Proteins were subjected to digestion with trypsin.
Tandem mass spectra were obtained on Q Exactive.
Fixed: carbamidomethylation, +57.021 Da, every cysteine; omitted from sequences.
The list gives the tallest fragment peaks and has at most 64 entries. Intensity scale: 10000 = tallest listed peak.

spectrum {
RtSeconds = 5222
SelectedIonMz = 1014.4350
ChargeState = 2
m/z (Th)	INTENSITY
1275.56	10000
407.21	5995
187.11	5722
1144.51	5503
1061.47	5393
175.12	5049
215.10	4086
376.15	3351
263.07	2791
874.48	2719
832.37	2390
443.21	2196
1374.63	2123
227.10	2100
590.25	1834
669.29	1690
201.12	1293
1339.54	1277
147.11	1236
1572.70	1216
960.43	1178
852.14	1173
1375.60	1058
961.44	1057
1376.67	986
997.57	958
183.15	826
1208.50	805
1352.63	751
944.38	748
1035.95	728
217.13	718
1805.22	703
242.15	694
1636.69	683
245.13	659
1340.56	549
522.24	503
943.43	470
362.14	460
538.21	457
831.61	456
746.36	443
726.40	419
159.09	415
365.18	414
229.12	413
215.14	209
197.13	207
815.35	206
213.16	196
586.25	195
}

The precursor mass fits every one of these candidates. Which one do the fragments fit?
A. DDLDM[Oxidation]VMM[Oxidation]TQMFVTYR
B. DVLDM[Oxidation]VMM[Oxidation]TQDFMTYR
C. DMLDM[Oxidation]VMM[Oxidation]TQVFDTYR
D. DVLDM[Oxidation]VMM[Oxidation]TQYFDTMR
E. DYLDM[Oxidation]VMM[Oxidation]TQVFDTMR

Answer: D
b and y ions with a match: 1 for A, 9 for B, 1 for C, 12 for D and 8 for E.

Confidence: probable
Also possible: DVLDM[Oxidation]VM[Oxidation]MTQYFDTMR - unlikely
Interpreted peaks, assuming the first: 1275.56: y10-CH4SO | 407.21: y3 | 187.11: a2 | 1144.51: y9-CH4SO | 1061.47: y8 | 175.12: y1 | 215.10: b2 | 376.15: int(LDM[Oxidation]) | 263.07: int(DM[Oxidation]) | 832.37: y6 | 443.21: b4 | 590.25: b5 | 669.29: y5 | 201.12: int(LD-CO) | 1339.54: y10 | 960.43: y7 | 1208.50: y9 | 1636.69: y13-CH4SO | 522.24: y4 | 362.14: int(DM[Oxidation]V) | 229.12: int(LD) | 815.35: y6-NH3 | 213.16: int(VL)